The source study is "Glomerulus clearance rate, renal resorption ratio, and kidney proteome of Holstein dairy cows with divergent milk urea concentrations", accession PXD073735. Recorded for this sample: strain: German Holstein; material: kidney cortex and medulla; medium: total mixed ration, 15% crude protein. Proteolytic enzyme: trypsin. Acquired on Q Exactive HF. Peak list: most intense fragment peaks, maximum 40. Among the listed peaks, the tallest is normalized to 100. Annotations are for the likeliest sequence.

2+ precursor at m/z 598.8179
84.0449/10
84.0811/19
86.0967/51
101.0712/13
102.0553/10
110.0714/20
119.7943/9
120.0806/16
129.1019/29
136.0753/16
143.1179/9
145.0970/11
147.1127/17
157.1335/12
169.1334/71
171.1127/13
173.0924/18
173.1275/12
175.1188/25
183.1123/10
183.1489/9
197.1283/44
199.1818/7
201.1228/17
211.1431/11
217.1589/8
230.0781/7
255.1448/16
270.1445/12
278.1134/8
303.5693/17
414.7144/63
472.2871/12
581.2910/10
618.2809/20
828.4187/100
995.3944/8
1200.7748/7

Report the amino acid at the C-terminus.
Arginine, symbol R.

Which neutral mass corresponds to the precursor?
1195.621 Da. Working: subtract the proton mass 1.00728 from the m/z, then multiply by 2.

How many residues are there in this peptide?
11 residues.

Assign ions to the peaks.
  175.1188 y1 +R
  618.2809 y5
  828.4187 y7 +PL
  414.7144 y7²⁺
  173.0924 b2 +TA
  270.1445 b3 +P
  145.0970 a2
  84.0449 Imm-E-H2O
  86.0967 Imm-L/I
  102.0553 Imm-E

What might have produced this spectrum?
TAPVPLEAENR - 98%

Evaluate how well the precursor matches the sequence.
Using the theoretical m/z of 598.8171, one obtains an error of +1.3 ppm.

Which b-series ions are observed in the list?
b2 and b3.